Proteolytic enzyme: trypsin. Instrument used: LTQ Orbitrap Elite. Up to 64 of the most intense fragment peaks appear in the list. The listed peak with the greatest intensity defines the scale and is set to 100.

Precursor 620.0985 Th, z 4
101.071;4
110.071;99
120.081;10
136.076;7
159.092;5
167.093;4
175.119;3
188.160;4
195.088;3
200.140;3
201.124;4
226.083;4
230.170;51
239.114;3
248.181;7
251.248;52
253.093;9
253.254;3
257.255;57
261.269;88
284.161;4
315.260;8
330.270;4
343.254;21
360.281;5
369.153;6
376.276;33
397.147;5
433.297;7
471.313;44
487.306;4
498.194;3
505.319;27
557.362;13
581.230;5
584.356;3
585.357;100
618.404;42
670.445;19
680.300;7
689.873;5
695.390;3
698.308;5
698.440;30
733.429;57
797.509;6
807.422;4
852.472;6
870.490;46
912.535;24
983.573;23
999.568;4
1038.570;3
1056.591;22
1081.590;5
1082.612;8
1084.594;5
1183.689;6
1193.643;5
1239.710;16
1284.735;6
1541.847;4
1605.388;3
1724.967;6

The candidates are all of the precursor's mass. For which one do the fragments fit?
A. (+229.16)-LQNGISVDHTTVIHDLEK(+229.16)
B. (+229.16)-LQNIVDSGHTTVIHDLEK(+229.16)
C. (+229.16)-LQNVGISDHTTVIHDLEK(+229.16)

B; (+229.16)-LQNIVDSGHTTVIHDLEK(+229.16).

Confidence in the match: 99%
Fragment ions: 376.276 -> y1, 505.319 -> y2, 618.404 -> y3, 733.429 -> y4, 870.490 -> y5, 983.573 -> y6, 1183.689 -> y8, 1284.735 -> y9, 343.254 -> b1, 471.313 -> b2, 585.357 -> b3, 698.440 -> b4, 797.509 -> b5, 912.535 -> b6, 999.568 -> b7, 1056.591 -> b8, 1193.643 -> b9, 487.306 -> y2-H2O, 852.472 -> y5-H2O, 1038.570 -> b8-H2O, 315.260 -> a1, 557.362 -> a3, 670.445 -> a4, 167.093 -> int. GH-CO, 195.088 -> int. GH, 201.124 -> int. TV, 239.114 -> int. HT, 253.093 -> int. HD, 397.147 -> int. DSGH, 101.071 -> Q immonium, 110.071 -> H immonium, 230.170 -> whole tag